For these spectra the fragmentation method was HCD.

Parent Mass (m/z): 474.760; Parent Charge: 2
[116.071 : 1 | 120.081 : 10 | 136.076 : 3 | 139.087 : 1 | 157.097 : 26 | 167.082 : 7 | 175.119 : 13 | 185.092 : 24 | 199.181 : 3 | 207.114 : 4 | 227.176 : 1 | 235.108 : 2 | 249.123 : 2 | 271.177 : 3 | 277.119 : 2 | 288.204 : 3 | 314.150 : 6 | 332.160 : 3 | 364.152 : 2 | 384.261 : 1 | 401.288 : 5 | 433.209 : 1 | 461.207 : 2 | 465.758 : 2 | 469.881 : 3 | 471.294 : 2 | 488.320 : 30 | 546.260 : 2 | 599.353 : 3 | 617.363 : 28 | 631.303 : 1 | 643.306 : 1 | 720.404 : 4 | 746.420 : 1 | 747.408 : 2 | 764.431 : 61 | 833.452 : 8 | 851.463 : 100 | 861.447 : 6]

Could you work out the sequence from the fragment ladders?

Precursor record: m/z 474.760 | charge 2+ | neutral mass 947.505 Da.

y ladder, starting at 19.018 for water plus a proton, read from the C-terminus:
y1 175.119: +156.101 = R
y2 288.204: +113.085 = L/I
y3 401.288: +113.084 = L/I
y4 488.320: +87.032 = S
y5 617.363: +129.043 = E
y6 764.431: +147.068 = F
y7 851.463: +87.032 = S
The whole peptide (MH+) lies 97.05 above the last y ion, matching P

We read the b series from the N-terminus, starting from a proton (1.007):
b2 185.092: +184.085 = a gap, perhaps P + S
b3 332.160: +147.068 = F
b4 461.207: +129.047 = E

PSFESLIR matches; calculated mass 947.508 Da. The steps do not tell L from I, so the letters chosen there are not shown by the ladders.

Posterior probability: 99%
Fragment assignments:
* 120.081 = F immonium
* 157.097 = a2+
* 167.082 = b2-H2O+
* 175.119 = y1+
* 185.092 = b2+
* 199.181 = internal-LI-CO
* 207.114 = internal-SF-CO
* 227.176 = internal-LI
* 235.108 = internal-SF
* 249.123 = internal-FE-CO
* 271.177 = y2-NH3+
* 277.119 = internal-FE
* 288.204 = y2+
* 314.150 = b3-H2O+
* 332.160 = b3+
* 364.152 = internal-SFE
* 384.261 = y3-NH3+
* 401.288 = y3+
* 433.209 = a4+
* 461.207 = b4+
* 465.758 = precursor-H2O++
* 471.294 = y4-NH3+
* 488.320 = y4+
* 599.353 = y5-H2O+
* 617.363 = y5+
* 643.306 = b6-H2O+
* 746.420 = y6-H2O+
* 747.408 = y6-NH3+
* 764.431 = y6+
* 833.452 = y7-H2O+
* 851.463 = y7+